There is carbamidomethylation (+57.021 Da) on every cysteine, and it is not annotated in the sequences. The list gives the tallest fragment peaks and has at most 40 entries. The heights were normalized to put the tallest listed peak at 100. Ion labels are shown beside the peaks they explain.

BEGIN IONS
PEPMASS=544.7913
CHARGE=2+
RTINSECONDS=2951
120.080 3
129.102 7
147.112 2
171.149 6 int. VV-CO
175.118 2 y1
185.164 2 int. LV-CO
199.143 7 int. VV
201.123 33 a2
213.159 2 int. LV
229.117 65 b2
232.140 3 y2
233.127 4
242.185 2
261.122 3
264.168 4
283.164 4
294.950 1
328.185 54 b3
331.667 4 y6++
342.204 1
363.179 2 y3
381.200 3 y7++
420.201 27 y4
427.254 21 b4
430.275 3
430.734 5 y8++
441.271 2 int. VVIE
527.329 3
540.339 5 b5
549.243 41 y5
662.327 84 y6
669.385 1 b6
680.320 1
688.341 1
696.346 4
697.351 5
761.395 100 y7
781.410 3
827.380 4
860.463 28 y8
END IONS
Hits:
  DLVVIEGMGR | confident, 99%
Mods: none
Formula: C46H81N13O15S
Calculated monoisotopic mass: 1087.5696 Da
Mass error: -1.4 ppm
Bond coverage: 8 of 9
Protein match: 4'-phosphopantetheine phosphatase (PANK4, Q9NVE7)
Residues: 719-728
Order not fixed by the main ion series: D1-L2

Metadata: Taxon: Homo sapiens. Precursor fragmentation: HCD.